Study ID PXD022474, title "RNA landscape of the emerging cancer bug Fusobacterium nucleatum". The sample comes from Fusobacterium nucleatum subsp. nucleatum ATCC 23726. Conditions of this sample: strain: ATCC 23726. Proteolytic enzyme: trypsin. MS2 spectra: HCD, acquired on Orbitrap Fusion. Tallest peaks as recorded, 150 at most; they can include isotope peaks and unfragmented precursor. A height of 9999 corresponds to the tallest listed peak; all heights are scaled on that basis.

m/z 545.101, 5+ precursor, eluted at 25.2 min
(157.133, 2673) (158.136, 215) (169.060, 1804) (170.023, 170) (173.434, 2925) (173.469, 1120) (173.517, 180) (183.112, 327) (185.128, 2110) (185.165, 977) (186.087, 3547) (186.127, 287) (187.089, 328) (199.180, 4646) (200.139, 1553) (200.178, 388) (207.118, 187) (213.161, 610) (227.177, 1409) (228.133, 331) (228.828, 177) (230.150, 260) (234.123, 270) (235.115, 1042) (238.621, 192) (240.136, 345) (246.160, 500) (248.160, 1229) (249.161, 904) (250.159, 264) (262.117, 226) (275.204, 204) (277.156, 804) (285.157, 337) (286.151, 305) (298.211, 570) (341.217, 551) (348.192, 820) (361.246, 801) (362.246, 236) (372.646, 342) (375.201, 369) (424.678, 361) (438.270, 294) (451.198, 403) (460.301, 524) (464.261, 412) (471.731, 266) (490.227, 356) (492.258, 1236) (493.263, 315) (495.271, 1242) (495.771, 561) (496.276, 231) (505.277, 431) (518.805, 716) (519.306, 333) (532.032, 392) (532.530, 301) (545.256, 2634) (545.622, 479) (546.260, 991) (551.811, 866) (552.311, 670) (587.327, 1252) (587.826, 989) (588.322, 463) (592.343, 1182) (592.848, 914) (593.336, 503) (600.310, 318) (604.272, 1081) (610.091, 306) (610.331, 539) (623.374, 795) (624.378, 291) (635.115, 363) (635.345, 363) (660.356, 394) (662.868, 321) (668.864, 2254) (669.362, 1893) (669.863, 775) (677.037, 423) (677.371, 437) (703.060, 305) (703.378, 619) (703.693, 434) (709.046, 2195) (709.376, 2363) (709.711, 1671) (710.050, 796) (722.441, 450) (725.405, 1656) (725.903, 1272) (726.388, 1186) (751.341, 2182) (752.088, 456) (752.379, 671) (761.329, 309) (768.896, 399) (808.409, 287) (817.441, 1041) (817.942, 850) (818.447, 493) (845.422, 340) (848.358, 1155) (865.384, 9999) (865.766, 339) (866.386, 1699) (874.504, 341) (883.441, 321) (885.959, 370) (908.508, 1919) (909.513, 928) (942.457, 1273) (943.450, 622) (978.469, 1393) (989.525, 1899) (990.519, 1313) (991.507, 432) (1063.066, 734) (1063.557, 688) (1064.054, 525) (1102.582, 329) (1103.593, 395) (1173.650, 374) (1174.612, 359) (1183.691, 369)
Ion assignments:
ion	m/z
b2-17	169.060
b2	186.087
b2+i	187.089
y2-18	230.150
y2	248.160
b3	285.157
QVL internal	341.217
y3	361.246
y3+i	362.246
PGSIH internal	492.258
PGSIH internal+i	493.263
y9^2	518.805
y9^2+i	519.306
y10^2	592.343
y10^2+i	592.848
b12^2	593.336
y5	623.374
y5+i	624.378
b14-18^2	703.378
y19^3	709.046
y19^3+i	709.376
y19^3+2i	709.711
y19^3+3i	710.050
y6	722.441
y13^2	768.896
y14^2	817.441
y14^2+i	817.942
y14^2+2i	818.447
y15^2	885.959
y8	908.508
y8+i	909.513
b19-18^2	991.507
y19^2	1063.066
y10	1183.691
Sequences that fit:
- GQVLAKPGSIHPHTN[Deamidated]FKGEVYVLTK (confidence 95%)
Modifications: deamidation on N15
Chemical formula: C125H197N33O35
Calculated mass: 2720.4650 Da
Explained intensity: 27%
Cleavages seen: 13 of 24
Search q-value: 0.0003
Source protein: Elongation factor Tu (tuf, Q8R603)
Location: 290-314
Order taken from the database: G1-Q2, L4-K6, P7-I10, H13-N15, G18-E19, Y21-V22, T24-K25